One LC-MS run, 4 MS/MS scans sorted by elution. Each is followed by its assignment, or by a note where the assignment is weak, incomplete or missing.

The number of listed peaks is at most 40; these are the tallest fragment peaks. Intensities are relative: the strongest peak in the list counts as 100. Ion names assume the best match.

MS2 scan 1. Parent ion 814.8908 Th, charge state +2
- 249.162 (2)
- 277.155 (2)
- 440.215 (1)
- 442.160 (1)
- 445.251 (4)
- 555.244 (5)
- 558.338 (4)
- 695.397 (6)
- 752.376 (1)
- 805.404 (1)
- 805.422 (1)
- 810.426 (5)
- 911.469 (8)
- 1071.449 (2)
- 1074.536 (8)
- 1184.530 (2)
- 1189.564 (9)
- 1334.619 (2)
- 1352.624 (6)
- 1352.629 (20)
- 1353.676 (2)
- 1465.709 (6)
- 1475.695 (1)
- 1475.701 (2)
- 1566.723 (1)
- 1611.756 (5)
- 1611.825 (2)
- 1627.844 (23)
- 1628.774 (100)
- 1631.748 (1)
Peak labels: 695.397 y5 | 558.338 y4 | 1071.449 b8
Interpretation: [+42.0106]-MNYHFQAHRQVR (toss-up)

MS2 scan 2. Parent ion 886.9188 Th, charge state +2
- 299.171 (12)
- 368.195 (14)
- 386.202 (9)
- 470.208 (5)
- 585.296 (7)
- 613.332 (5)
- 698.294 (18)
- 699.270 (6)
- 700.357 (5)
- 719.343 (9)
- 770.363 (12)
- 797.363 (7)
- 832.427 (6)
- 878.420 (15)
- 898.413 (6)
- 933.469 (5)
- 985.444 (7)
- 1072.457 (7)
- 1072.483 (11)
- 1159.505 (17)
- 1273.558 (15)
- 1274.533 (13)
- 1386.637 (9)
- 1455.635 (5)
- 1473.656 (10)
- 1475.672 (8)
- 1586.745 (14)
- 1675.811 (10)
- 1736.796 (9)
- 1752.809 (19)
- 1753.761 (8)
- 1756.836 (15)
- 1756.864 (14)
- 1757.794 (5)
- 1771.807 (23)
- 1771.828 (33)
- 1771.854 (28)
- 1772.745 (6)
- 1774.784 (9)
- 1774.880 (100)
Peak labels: no assignments
Interpretation: none found
Seems to contain ions of: NAISLNSSSTVNNYC[+57.0215]K, 2+, precursor 886.42. Ions: 299.171 b3 | 386.202 b4 | 470.208 y3 | 613.332 b6 | 698.294 y5 | 700.357 b7 | 797.363 y6 | 898.413 y7 | 985.444 y8 | 1159.505 y10 | 1386.637 y12 | 1473.656 y13 | 1586.745 y14

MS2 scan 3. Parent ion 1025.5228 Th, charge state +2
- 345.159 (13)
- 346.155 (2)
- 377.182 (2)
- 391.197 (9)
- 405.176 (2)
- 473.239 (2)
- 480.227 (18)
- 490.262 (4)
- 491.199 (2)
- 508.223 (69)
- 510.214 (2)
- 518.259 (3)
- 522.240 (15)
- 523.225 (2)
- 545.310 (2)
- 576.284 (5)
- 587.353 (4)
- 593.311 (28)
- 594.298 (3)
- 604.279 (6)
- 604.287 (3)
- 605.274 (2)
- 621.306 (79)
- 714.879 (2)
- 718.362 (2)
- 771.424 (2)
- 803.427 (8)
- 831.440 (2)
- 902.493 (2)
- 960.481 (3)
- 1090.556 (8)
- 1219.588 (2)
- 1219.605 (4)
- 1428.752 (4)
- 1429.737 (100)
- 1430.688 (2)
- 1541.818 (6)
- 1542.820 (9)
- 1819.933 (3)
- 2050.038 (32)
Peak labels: no assignments
Interpretation: none found
Seems to contain ions of: MVNYIPIEGMVSQNVLNK, 2+, precursor 1025.03. Ions: 345.159 b3 | 508.223 b4 | 587.353 y5 | 621.306 b5 | 718.362 b6 | 831.440 b7 | 960.481 b8 | 1428.752 y13

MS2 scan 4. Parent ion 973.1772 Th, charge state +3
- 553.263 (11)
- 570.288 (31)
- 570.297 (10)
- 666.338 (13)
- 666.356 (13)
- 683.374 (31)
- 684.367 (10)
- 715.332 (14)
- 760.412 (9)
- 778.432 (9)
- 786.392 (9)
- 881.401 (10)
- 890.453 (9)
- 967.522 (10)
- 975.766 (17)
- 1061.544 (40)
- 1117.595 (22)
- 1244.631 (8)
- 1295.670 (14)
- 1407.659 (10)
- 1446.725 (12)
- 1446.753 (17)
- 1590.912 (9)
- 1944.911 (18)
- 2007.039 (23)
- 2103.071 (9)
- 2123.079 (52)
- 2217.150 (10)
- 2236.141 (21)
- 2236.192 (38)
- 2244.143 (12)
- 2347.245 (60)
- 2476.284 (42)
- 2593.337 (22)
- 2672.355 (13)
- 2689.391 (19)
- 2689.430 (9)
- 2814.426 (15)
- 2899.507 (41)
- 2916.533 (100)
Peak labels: no assignments
Interpretation: unassigned
Seems to contain ions of: LNVNELINGNYLISLDLDNGQKVTEK, 3+, precursor 972.85. Ions: 570.288 b5 | 683.374 b6 | 967.522 b9 | 1244.631 b11 | 1446.753 y13 | 2007.039 y18 | 2347.245 y21 | 2476.284 y22 | 2689.391 y24

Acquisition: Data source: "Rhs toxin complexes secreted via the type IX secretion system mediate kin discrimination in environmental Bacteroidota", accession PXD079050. This one is from Chryseobacterium nematophagum. Conditions of this sample: material: culture supernatant (secreted proteins); genotype: wild type; time: overnight culture; extract: TCA precipitation. The sample was digested using trypsin. Acquisition instrument: timsTOF HT.